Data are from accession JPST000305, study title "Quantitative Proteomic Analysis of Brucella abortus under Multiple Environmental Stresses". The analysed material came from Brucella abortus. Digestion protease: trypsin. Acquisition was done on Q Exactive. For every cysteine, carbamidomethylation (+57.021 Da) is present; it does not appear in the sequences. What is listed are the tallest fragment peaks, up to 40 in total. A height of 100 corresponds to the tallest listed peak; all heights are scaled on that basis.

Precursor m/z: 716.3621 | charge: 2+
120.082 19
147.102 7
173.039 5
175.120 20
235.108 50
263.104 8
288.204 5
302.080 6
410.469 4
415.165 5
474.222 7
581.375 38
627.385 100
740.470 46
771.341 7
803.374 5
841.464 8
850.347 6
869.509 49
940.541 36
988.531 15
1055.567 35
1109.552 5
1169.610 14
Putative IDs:
1. DFNDAEIPELIR [firm, 99%]
Calculated mass: 1430.7042 Da; Matched intensity: 76%; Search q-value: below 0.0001; Neutral mass: 1430.710 Da
Matched peaks: 120.082 -> imm(F); 175.120 -> y1; 235.108 -> a2; 263.104 -> b2; 288.204 -> y2; 627.385 -> y5; 740.470 -> y6; 869.509 -> y7; 940.541 -> y8; 1055.567 -> y9; 1169.610 -> y10